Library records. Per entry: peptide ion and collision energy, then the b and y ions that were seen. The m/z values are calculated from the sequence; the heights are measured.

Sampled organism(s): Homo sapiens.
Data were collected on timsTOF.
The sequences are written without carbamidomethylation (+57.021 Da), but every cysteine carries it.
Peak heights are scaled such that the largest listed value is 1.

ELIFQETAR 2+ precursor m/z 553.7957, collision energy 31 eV
243.134[0.197] (b2)
347.204[0.210] (y3)
356.218[0.062] (b3)
476.246[0.333] (y4)
503.286[0.062] (b4)
604.305[0.726] (y5)
631.345[0.067] (b5)
751.373[1.000] (y6)
760.388[0.138] (b6)
861.435[0.048] (b7)
864.457[0.147] (y7)
932.472[0.062] (b8)
977.541[0.053] (y8)

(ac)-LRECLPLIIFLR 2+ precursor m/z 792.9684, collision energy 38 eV
435.271[0.479] (y3)
601.276[0.991] (b4)
661.440[0.367] (y5)
714.360[0.291] (b5)
774.524[1.000] (y6)
871.576[0.539] (y7)
924.497[0.273] (b7)
1037.581[0.632] (b8)
1150.665[0.539] (b9)
1273.734[0.214] (y10)
1297.734[0.367] (b10)
1410.818[0.256] (b11)

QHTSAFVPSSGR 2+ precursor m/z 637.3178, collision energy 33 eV
454.204[0.539] (b4)
503.257[1.000] (y5)
525.242[0.578] (b5)
602.326[0.448] (y6)
672.310[0.571] (b6)
749.394[0.935] (y7)
820.431[0.545] (y8)
907.463[0.377] (y9)
1008.511[0.468] (y10)
1145.570[0.662] (y11)

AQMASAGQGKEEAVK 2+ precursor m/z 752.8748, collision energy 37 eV
331.143[1.000] (b3)
703.398[0.784] (y6)
802.351[0.784] (b9)
1174.606[0.807] (y12)
1305.647[0.591] (y13)

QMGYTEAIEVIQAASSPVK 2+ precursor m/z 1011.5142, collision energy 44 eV
260.106[0.709] (b2)
317.128[0.860] (b3)
343.234[0.968] (y3)
480.191[0.452] (b4)
517.298[0.495] (y5)
581.239[1.000] (b5)
588.335[0.624] (y6)
710.281[0.559] (b6)
781.319[0.634] (b7)
787.431[0.452] (y8)
894.403[0.581] (b8)
900.515[0.709] (y9)
999.583[0.613] (y10)
1023.445[0.409] (b9)
1122.514[0.473] (b10)
1128.626[0.850] (y11)
1235.598[0.355] (b11)
1241.710[0.376] (y12)
1312.747[0.409] (y13)

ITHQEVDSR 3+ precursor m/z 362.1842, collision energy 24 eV
262.151[0.552] (y2)
352.198[0.273] (b3)
367.177[0.377] (y6++)
377.178[0.327] (y3)
435.707[1.000] (y7++)
476.246[0.368] (y4)
480.257[0.498] (b4)
486.231[0.897] (y8++)
605.289[0.345] (y5)
609.299[0.292] (b5)
733.348[0.507] (y6)
870.406[0.435] (y7)

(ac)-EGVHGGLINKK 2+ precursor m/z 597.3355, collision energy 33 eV
275.208[0.401] (y2)
328.150[0.318] (b3)
389.251[1.000] (y3)
465.209[0.693] (b4)
502.335[0.297] (y4)
522.231[0.161] (b5)
579.252[0.188] (b6)
672.440[0.438] (y6)
692.336[0.943] (b7)
729.462[0.688] (y7)
805.420[0.208] (b8)
866.521[0.370] (y8)
919.463[0.490] (b9)
965.589[0.208] (y9)
1022.611[0.245] (y10)
1047.558[0.177] (b10)

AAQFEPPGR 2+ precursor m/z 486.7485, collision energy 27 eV
232.140[0.570] (y2)
329.193[0.458] (y3)
426.246[1.000] (y4)
547.251[0.173] (b5)
555.289[0.467] (y5)
702.357[0.841] (y6)
798.378[0.266] (b8)
830.416[0.178] (y7)

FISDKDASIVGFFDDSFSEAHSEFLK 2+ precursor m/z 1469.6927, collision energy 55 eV
623.340[0.423] (y5)
706.341[0.795] (b6)
777.378[0.628] (b7)
1047.510[1.000] (y9)
1076.562[0.474] (b10)
1280.652[0.667] (b12)

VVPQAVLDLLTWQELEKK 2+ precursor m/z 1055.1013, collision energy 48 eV
495.293[0.724] (b5)
517.334[0.755] (y4)
594.361[0.511] (b6)
646.377[0.309] (y5)
707.445[1.000] (b7)
774.436[0.702] (y6)
935.556[0.596] (b9)
960.515[0.309] (y7)
1048.640[0.511] (b10)
1061.563[0.638] (y8)
1149.688[0.404] (b11)
1174.647[0.862] (y9)
1402.758[0.468] (y11)

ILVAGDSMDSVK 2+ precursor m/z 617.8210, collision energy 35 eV
227.175[0.118] (b2)
246.181[0.064] (y2)
326.244[0.143] (b3)
333.213[0.117] (y3)
397.281[0.150] (b4)
448.240[0.086] (y4)
579.281[0.103] (y5)
656.361[0.054] (b7)
666.313[0.299] (y6)
781.340[0.115] (y7)
838.361[0.675] (y8)
902.429[0.050] (b9)
909.398[1.000] (y9)
1008.467[0.706] (y10)
1121.551[0.061] (y11)

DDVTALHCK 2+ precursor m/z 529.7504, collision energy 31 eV
231.061[0.448] (b2)
307.143[0.303] (y2)
330.130[0.186] (b3)
444.202[0.514] (y3)
502.214[0.327] (b5)
557.286[0.402] (y4)
628.324[0.351] (y5)
729.371[1.000] (y6)
828.440[0.138] (y7)
943.467[0.099] (y8)

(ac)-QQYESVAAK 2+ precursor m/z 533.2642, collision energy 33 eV
218.150[0.366] (y2)
289.187[0.432] (y3)
388.255[0.536] (y4)
475.287[0.262] (y5)
591.241[0.246] (b4)
604.330[1.000] (y6)
767.393[0.940] (y7)

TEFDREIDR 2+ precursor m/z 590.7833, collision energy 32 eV
403.230[0.311] (y3)
493.193[0.622] (b4)
532.273[0.973] (y4)
649.294[0.378] (b5)
688.374[0.311] (y5)
778.337[0.581] (b6)
891.421[0.480] (b7)
1006.448[1.000] (b8)